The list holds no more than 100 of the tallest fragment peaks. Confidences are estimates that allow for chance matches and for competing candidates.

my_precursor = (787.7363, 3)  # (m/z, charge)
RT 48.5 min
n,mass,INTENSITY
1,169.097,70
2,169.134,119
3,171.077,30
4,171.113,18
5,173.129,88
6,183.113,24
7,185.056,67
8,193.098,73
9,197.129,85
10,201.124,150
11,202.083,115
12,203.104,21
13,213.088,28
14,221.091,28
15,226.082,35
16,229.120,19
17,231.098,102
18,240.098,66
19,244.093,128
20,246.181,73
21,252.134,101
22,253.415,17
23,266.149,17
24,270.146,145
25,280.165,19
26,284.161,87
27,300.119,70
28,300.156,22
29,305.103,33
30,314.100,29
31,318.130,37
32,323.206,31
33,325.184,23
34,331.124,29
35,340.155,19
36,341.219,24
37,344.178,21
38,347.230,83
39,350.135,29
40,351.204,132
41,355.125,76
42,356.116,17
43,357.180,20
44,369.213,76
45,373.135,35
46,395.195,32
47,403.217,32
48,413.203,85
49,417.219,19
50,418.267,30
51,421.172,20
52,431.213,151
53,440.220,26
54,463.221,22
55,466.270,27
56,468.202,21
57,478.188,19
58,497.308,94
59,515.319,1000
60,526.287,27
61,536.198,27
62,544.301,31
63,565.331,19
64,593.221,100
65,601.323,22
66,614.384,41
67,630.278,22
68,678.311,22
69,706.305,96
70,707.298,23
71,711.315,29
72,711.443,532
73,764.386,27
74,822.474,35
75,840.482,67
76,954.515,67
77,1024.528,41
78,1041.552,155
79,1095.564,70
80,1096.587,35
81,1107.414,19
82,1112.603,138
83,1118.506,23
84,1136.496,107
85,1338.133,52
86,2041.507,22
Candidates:
1. LSTEIGYEQDIASNEPVPATVK (99%)
PTMs: none
Chemical formula: C103H165N25O38
Calculated mass: 2360.1747 Da
Precursor error: +5.2 ppm
Share of listed intensity explained: 81%
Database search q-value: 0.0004
Protein match: Mitochondrial acidic protein MAM33 (SMACR_06428, A0A8S8ZDT6)
Protein positions: 67-88
Residues whose order the peaks leave open: L1-S2, T3-E4, E8-D10, V21-K22
Annotated peaks:
int(PA): 169.097
int(PV-CO): 169.134
int(IG): 171.113
a2: 173.129
b2-H2O: 183.113
int(GY-CO): 193.098
int(PV): 197.129
b2: 201.124
int(SN): 202.083
int(TE-CO): 203.104
int(TE-H2O): 213.088
int(GY): 221.091
int(DI): 229.120
int(TE): 231.098
int(QD): 244.093
y2: 246.181
int(PAT-H2O): 252.134
int(PAT): 270.146
b3-H2O: 284.161
int(STE-H2O): 300.119
int(EIG): 300.156
int(STE): 318.130
int(SNE): 331.124
y3: 347.230
int(GYE): 350.135
int(EQD-H2O): 355.125
int(QDI): 357.180
int(VPAT): 369.213
int(EQD): 373.135
a4: 403.217
b4-H2O: 413.203
y4: 418.267
int(YEQ): 421.172
b4: 431.213
int(EIGY): 463.221
int(PVPAT): 466.270
y5-H2O: 497.308
y5: 515.319
b5-H2O: 526.287
int(YEQD): 536.198
b5: 544.301
b6: 601.323
y6: 614.384
y7: 711.443
b7: 764.386
y8-H2O: 822.474
y8: 840.482
y9: 954.515
y10-NH3: 1024.528
y10: 1041.552
y11-NH3: 1095.564
y11: 1112.603
b10-H2O: 1118.506
b10: 1136.496

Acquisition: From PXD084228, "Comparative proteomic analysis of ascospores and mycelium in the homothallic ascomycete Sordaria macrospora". Species of origin: Sordaria macrospora. Conditions of this sample: genotype: wild type; medium: SWG medium. enzyme=trypsin. Mass spectrometer Q Exactive HF, fragmentation HCD.